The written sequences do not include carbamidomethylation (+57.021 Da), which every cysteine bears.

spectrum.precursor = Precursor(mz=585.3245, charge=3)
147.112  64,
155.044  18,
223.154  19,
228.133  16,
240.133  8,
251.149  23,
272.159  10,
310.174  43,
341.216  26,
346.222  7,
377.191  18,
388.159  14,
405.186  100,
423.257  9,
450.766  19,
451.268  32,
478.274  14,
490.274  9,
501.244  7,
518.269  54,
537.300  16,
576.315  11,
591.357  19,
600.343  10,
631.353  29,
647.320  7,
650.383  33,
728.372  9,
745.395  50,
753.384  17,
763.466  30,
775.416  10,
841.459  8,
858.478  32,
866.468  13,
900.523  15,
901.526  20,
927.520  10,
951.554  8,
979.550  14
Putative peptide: RPIAGEELIKLEDE[Methyl]K [40%]
Peak identities: y1 = 147.112, b7++ = 377.191, b7 = 753.384, b5-NH3 = 478.274, b9 = 979.550, b8 = 866.468, y6 = 775.416, y2-H2O = 272.159, b9++ = 490.274, a9 = 951.554, y5 = 647.320

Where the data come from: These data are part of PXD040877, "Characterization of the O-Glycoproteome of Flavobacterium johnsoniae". Taxonomy: Flavobacterium johnsoniae UW101. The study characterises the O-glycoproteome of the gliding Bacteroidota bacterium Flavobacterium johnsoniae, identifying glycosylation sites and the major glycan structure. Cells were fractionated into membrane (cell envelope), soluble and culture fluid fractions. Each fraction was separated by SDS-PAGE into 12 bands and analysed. Sample details: strain: UW101; material: soluble fraction; extract: SDS-PAGE gel bands, trypsin digest. The digestion used trypsin. The data come from Orbitrap Fusion Lumos.